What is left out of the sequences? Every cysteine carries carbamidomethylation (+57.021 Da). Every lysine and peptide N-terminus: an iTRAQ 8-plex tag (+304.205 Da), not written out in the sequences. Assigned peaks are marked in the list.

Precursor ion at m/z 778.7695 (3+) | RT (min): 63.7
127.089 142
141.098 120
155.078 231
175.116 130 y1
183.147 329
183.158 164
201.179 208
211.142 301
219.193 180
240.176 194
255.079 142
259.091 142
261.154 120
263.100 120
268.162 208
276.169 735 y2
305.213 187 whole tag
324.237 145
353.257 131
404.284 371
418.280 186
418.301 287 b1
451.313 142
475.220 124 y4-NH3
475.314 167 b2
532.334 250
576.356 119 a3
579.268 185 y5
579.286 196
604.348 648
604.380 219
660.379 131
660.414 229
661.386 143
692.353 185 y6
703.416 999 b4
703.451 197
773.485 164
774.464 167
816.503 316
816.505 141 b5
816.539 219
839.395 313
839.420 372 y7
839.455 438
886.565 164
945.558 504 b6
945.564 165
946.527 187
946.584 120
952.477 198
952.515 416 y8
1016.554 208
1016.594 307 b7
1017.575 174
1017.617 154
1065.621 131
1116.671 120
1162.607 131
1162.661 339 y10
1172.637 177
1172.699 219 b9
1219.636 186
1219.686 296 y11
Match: IGEVLEAVGPIIFLSTDTR
Confidence in the match: 0.99
Bond coverage: 14 of 18; Precursor neutral mass: 2333.287 Da; Order not fixed by the main ion series: E3-V4, P10-I11, S15-D17

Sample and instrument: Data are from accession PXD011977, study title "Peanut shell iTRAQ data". Sample: Arachis hypogaea. Experimental condition: run type: fraction series; material: shell; extract: high-pH reversed-phase peptide fraction; itraq channels: mixed treatment conditions. Proteolytic enzyme: trypsin. Run on TripleTOF 5600.